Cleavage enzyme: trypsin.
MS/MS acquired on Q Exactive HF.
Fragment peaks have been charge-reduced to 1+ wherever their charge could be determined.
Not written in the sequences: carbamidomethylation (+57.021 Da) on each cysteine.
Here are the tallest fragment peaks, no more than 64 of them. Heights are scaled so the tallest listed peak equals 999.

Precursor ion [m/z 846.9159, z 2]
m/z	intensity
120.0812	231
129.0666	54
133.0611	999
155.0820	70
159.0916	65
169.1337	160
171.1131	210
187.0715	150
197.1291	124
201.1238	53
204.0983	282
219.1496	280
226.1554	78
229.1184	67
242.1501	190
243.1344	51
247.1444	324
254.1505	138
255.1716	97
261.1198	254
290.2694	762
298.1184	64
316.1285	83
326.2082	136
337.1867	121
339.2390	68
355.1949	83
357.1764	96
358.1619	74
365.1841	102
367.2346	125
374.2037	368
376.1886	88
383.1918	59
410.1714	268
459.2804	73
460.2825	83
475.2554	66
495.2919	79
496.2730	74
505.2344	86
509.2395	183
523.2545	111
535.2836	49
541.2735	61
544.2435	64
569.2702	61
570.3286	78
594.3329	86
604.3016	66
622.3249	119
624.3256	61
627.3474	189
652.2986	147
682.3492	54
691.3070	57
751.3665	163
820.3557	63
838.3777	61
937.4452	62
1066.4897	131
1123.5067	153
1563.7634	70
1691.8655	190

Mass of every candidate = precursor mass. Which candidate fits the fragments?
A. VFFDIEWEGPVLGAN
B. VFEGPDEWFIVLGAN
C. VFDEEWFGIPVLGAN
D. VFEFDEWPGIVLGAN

Candidate A, VFFDIEWEGPVLGAN.

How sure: confident
What each peak is: 133.0611 (y1), 204.0983 (y2), 261.1198 (y3), 374.2037 (y4), 570.3286 (y6), 627.3474 (y7), 247.1444 (b2), 509.2395 (b4), 622.3249 (b5), 751.3665 (b6), 937.4452 (b7), 1066.4897 (b8), 1123.5067 (b9), 187.0715 (y2-NH3), 357.1764 (y4-NH3), 219.1496 (a2), 594.3329 (a5), 129.0666 (int. GA), 155.0820 (int. GP), 169.1337 (int. PV-CO), 171.1131 (int. LG), 197.1291 (int. PV), 201.1238 (int. DI-CO), 229.1184 (int. DI), 242.1501 (int. LGA), 243.1344 (int. IE), 254.1505 (int. GPV), 298.1184 (int. EW-H2O), 316.1285 (int. EW), 358.1619 (int. DIE), 367.2346 (int. GPVL), 376.1886 (int. FDI), 383.1918 (int. EGPV), 410.1714 (int. FFD), 523.2545 (int. FFDI), 544.2435 (int. DIEW), 120.0812 (immonium F), 159.0916 (immonium W)